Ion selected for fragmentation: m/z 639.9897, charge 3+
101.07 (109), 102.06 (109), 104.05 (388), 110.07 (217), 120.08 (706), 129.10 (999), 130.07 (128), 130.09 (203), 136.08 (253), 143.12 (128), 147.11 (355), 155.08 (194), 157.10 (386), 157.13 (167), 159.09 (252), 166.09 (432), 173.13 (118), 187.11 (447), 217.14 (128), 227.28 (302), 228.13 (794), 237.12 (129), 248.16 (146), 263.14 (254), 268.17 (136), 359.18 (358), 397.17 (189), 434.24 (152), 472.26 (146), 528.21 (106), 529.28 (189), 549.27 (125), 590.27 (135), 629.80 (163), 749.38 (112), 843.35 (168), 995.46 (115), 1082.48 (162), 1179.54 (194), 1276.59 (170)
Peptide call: [+43.0058]-IAMLGIPPSDMSIDWTK
Certainty: 0.90
Chemical formula: C85H136N20O26S2; Calculated monoisotopic mass: 1916.9376 Da; Mass error: +5.0 ppm; Intensity explained: 59%; Cleavages seen: 13 of 16; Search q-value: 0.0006; Neutral mass: 1916.947 Da; Residues the ladder does not order: S9-M11, S12-I13
Peak labels:
104.05 imm(M)
129.10 a1
130.09 y1-NH3
147.11 y1
157.10 b1
159.09 imm(W)
228.13 b2
248.16 y2
268.17 int. GIP
359.18 b3
397.17 int. PPSD
434.24 y3
472.26 b4
528.21 int. PPSDM
529.28 b5
549.27 y4
590.27 y10 2+
629.80 y11-H2O 2+
749.38 y6
1082.48 y9
1179.54 y10
1276.59 y11

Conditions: The proteins were cleaved with trypsin. The experiment used HCD for fragmentation.